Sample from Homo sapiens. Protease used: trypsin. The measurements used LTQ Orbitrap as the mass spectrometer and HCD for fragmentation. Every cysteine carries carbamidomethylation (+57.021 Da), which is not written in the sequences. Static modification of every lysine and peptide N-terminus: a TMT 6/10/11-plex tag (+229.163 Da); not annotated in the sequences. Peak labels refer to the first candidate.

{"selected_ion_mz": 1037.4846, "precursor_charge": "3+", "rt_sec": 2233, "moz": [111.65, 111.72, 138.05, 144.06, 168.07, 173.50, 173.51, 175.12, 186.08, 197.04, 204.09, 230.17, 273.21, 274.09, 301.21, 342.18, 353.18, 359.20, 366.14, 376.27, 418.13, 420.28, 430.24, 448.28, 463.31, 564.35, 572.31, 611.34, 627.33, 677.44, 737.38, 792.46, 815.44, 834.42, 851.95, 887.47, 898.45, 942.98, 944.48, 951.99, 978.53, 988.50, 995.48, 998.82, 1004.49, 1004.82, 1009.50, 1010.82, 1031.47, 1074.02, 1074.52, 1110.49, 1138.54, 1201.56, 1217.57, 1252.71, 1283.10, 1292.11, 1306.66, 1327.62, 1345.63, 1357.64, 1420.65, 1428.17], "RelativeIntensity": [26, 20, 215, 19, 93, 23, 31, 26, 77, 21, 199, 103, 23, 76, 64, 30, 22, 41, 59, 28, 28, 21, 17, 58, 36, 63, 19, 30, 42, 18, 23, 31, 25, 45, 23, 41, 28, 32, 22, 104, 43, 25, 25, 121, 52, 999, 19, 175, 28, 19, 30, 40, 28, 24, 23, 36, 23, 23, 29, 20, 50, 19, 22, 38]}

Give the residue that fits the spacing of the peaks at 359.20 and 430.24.
A difference of 71.04 is observed; it matches alanine (A), residue mass 71.04.

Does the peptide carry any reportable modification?
Yes. Reportable: phosphorylation on S5.

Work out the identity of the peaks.
175.12 = y1 +R; 359.20 = y3 +PS; 430.24 = y4 +A; 572.31 = y6 +AA; 815.44 = y9 +TAA; 944.48 = y10 +E; 1217.57 = y13 +GSE; 1345.63 = y15 +GA; 851.95 = y16 2+ +K; 887.47 = y17 2+ +A; 951.99 = y18 2+ +E; 1009.50 = y19 2+ +D; 1074.02 = y20 2+ +E; 1138.54 = y21 2+ +E; 301.21 = b1 +A; 448.28 = b2 +F; 611.34 = b3 +Y; 342.18 = y3-NH3; 1327.62 = y15-H2O; 942.98 = y18-H2O 2+; 1201.56 = y23-H3PO4 2+; 1283.10 = y24-H3PO4 2+; 737.38 = b5-H3PO4; 1110.49 = b8-H3PO4; 834.42 = b11-H3PO4 2+; 898.45 = b13-H3PO4 2+; 1292.11 = b22-H3PO4 2+; 273.21 = a1; 420.28 = a2; 1004.82 = parent-H3PO4 3+; 1031.47 = parent-H2O 3+; 230.17 = cleaved tag; 1074.52 = y20 2+ M+1

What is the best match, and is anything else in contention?
AFYGS(+79.97)EEDEAKGAGSEETAAAAAPSR
Confidence: high, 99%